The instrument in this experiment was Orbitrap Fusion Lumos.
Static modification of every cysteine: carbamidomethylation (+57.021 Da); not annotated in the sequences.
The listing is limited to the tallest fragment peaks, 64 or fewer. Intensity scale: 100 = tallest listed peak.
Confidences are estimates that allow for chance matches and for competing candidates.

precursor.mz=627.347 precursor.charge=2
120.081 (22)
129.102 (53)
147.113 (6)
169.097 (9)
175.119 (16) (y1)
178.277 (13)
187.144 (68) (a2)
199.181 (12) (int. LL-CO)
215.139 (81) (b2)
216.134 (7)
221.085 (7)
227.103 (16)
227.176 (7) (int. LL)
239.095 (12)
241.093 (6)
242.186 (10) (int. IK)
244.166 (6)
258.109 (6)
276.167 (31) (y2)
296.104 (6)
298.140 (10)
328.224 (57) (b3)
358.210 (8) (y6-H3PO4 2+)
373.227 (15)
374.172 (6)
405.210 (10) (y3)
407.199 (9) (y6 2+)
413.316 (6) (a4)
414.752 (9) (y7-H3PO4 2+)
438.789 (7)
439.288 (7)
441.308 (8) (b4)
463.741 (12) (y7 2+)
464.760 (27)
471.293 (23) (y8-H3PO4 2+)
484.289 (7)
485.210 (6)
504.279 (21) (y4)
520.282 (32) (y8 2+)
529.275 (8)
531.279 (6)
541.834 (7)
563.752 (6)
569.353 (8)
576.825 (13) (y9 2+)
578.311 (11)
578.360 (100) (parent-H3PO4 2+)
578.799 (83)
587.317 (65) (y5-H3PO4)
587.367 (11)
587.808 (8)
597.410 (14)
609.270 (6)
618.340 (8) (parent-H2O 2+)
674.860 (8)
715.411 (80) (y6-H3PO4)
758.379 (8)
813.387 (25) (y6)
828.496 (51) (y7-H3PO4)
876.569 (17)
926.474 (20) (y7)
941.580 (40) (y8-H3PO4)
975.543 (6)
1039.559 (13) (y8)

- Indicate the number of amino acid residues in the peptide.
  10 amino acid residues.

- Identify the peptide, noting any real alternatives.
  TLLIKT[Phospho]VETR, 99%

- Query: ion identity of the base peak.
  The peak at m/z 578.360 is the ion parent-H3PO4 2+, which here means the whole peptide after loss of phosphoric acid.

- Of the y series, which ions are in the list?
  y1, y2, y3, y4, y6, y7, y8 and y9.

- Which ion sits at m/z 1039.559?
  Peak at m/z 1039.559, assigned y8: the last 8 residues (LIKTVETR), charge 1+.